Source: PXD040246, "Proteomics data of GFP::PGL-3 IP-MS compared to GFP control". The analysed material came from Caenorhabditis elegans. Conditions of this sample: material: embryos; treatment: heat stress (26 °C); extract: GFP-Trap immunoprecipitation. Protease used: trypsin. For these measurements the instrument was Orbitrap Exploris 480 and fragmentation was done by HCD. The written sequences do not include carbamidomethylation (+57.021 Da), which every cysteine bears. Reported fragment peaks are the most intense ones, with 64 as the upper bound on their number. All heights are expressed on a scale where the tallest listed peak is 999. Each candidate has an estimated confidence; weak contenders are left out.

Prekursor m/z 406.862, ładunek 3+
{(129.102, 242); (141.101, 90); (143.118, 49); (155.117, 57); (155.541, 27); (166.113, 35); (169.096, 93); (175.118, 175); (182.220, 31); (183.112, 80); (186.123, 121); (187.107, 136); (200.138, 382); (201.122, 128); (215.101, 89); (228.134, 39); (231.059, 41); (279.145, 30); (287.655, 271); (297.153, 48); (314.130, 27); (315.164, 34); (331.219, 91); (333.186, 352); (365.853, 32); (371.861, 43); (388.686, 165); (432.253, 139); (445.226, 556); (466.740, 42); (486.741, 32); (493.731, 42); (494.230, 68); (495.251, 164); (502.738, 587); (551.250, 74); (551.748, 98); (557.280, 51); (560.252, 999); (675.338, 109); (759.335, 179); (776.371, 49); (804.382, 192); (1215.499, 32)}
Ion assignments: y1+ +R = 175.118; y2+ +R = 331.219; y2++ = 166.113; y4++ +NE = 287.655; y6++ +SD = 388.686; y7++ +I = 445.226; y7+++ = 297.153; y8++ +D = 502.738; y9++ +D = 560.252; b2+ +VD = 215.101; y4-NH3+ = 557.280; y4-NH3++ = 279.145; y6-NH3+ = 759.335; y8-H2O++ = 493.731; y8-NH3++ = 494.230; y9-H2O++ = 551.250; a2+ = 187.107; int IS-H2O = 183.112; int IS = 201.122; int DD = 231.059; y9-H2O++ isotope = 551.748
Sequences that fit:
* VDDISDNERR | 0.99
Monoisotopic mass: 1217.5636 Da; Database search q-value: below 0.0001; From protein: Structural maintenance of chromosomes protein 3 (smc-3, B2FDA8); Residues: 851-860; Species: Caenorhabditis elegans; Observed mass: 1217.564 Da